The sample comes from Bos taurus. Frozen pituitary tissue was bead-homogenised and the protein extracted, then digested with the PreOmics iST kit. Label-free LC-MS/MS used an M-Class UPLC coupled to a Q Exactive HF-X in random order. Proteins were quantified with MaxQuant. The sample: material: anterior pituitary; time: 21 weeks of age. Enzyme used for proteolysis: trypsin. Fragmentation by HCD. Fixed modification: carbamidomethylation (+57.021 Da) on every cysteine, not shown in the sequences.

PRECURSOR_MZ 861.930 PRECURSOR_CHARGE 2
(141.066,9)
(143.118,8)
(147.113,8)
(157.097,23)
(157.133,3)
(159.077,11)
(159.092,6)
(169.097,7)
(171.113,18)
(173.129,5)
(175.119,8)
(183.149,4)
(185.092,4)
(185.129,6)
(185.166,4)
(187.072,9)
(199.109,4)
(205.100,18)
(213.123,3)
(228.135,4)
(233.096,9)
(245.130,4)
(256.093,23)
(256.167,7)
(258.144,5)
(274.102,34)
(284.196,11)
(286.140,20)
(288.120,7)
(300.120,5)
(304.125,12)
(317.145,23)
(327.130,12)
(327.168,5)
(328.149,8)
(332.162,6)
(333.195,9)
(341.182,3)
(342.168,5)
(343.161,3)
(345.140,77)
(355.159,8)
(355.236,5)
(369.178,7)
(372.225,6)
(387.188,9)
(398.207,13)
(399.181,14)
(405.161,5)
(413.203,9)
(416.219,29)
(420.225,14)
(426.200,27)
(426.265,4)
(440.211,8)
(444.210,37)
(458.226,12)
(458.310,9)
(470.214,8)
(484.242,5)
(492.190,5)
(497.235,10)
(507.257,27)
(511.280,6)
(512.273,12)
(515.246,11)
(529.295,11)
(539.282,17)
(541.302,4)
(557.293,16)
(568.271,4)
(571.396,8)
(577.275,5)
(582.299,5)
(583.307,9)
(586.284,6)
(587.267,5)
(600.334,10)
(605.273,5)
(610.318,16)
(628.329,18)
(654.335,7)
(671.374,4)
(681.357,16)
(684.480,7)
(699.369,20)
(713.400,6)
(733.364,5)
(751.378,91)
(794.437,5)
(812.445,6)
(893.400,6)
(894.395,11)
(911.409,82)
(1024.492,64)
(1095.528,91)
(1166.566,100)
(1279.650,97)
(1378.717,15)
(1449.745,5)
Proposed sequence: GTDAVLAALCPFSSWK, very high
Formula: C78H119N19O23S
Backbone bonds with an ion: 13 of 15
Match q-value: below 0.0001
Protein: von Willebrand factor A domain-containing protein 2 (VWA2, A0AAA9SUQ2)
Organism: Bos taurus
Neutral mass: 1721.845 Da
Annotation:
141.07	b2-H2O
143.12	AV-CO internal
147.11	y1
157.13	LA-CO internal
159.08	b2
159.09	imm. W
171.11	AV internal
185.13	LA internal
187.07	DA internal
245.13	PF internal
256.09	b3-H2O
256.17	LAA internal
274.10	b3
284.20	AVL internal
286.14	DAV internal
288.12	TDA internal
317.15	a4
327.13	b4-H2O
332.16	PFS internal
333.20	y2
345.14	b4
355.24	AVLA internal
387.19	TDAV internal
405.16	CPF internal
420.23	y3
426.20	b5-H2O
444.21	b5
492.19	CPFS internal
507.26	y4
529.30	a6
539.28	b6-H2O
557.29	b6
600.33	a7
605.27	PFSSW internal
610.32	b7-H2O
628.33	b7
671.37	a8
681.36	b8-H2O
699.37	b8
733.36	y6-H2O
751.38	y6
794.44	b9-H2O
812.45	b9
893.40	y7-H2O
911.41	y7
1024.49	y8
1095.53	y9
1166.57	y10
1279.65	y11
1378.72	y12
1449.75	y13